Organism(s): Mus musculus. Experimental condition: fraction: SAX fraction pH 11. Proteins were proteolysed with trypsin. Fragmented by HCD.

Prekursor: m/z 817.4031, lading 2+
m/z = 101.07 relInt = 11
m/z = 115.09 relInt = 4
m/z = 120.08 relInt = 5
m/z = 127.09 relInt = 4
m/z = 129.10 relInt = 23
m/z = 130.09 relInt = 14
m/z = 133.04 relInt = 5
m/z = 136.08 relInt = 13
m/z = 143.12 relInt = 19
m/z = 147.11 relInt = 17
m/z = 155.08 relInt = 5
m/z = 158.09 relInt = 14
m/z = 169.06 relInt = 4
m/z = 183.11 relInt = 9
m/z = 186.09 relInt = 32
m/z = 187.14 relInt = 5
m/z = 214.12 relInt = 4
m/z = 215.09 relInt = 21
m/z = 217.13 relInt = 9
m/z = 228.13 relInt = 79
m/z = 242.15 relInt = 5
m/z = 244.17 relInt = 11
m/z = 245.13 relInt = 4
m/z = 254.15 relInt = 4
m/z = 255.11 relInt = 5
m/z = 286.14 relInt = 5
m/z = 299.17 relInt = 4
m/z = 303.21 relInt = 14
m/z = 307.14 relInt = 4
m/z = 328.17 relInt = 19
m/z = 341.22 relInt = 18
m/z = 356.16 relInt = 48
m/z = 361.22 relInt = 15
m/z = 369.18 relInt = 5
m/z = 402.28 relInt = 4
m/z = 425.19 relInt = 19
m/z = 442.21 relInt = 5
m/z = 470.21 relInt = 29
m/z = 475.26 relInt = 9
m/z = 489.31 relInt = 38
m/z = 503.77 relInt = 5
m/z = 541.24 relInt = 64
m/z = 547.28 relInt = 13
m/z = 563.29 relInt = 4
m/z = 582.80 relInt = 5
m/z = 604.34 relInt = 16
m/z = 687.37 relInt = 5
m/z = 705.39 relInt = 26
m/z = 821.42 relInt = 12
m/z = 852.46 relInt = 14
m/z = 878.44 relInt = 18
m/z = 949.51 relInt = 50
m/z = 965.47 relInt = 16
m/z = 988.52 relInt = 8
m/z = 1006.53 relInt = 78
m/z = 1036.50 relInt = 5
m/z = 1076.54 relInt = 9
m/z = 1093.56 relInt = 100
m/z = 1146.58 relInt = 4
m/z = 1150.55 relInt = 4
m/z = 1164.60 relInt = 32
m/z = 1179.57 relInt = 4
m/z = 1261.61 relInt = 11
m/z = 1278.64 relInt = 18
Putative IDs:
#1 C[Pyro-carbamidomethyl]VINASGPFTDSVRK (moderate)
Neutral mass: 1632.792 Da
Annotation:
m/z = 101.07 relInt = 11 ann = none
m/z = 115.09 relInt = 4 ann = none
m/z = 120.08 relInt = 5 ann = imm(F)
m/z = 127.09 relInt = 4 ann = internal GP-28
m/z = 129.10 relInt = 23 ann = y1-18
m/z = 130.09 relInt = 14 ann = y1-17
m/z = 133.04 relInt = 5 ann = none
m/z = 136.08 relInt = 13 ann = none
m/z = 143.12 relInt = 19 ann = none
m/z = 147.11 relInt = 17 ann = y1
m/z = 155.08 relInt = 5 ann = internal GP
m/z = 158.09 relInt = 14 ann = internal NA-28
m/z = 169.06 relInt = 4 ann = none
m/z = 183.11 relInt = 9 ann = none
m/z = 186.09 relInt = 32 ann = internal NA
m/z = 187.14 relInt = 5 ann = none
m/z = 214.12 relInt = 4 ann = none
m/z = 215.09 relInt = 21 ann = a2
m/z = 217.13 relInt = 9 ann = internal PF-28
m/z = 228.13 relInt = 79 ann = internal IN
m/z = 242.15 relInt = 5 ann = none
m/z = 244.17 relInt = 11 ann = none
m/z = 245.13 relInt = 4 ann = internal PF
m/z = 254.15 relInt = 4 ann = none
m/z = 255.11 relInt = 5 ann = none
m/z = 286.14 relInt = 5 ann = none
m/z = 299.17 relInt = 4 ann = internal INA
m/z = 303.21 relInt = 14 ann = y2
m/z = 307.14 relInt = 4 ann = none
m/z = 328.17 relInt = 19 ann = a3
m/z = 341.22 relInt = 18 ann = none
m/z = 356.16 relInt = 48 ann = b3
m/z = 361.22 relInt = 15 ann = none
m/z = 369.18 relInt = 5 ann = none
m/z = 402.28 relInt = 4 ann = y3
m/z = 425.19 relInt = 19 ann = none
m/z = 442.21 relInt = 5 ann = a4
m/z = 470.21 relInt = 29 ann = b4
m/z = 475.26 relInt = 9 ann = y8^2+
m/z = 489.31 relInt = 38 ann = y4
m/z = 503.77 relInt = 5 ann = y9^2+
m/z = 541.24 relInt = 64 ann = b5
m/z = 547.28 relInt = 13 ann = y10^2+
m/z = 563.29 relInt = 4 ann = none
m/z = 582.80 relInt = 5 ann = y11^2+
m/z = 604.34 relInt = 16 ann = y5
m/z = 687.37 relInt = 5 ann = none
m/z = 705.39 relInt = 26 ann = y6
m/z = 821.42 relInt = 12 ann = none
m/z = 852.46 relInt = 14 ann = y7
m/z = 878.44 relInt = 18 ann = none
m/z = 949.51 relInt = 50 ann = y8
m/z = 965.47 relInt = 16 ann = none
m/z = 988.52 relInt = 8 ann = y9-18
m/z = 1006.53 relInt = 78 ann = y9
m/z = 1036.50 relInt = 5 ann = none
m/z = 1076.54 relInt = 9 ann = y10-17
m/z = 1093.56 relInt = 100 ann = y10
m/z = 1146.58 relInt = 4 ann = none
m/z = 1150.55 relInt = 4 ann = none
m/z = 1164.60 relInt = 32 ann = y11
m/z = 1179.57 relInt = 4 ann = none
m/z = 1261.61 relInt = 11 ann = y12-17
m/z = 1278.64 relInt = 18 ann = y12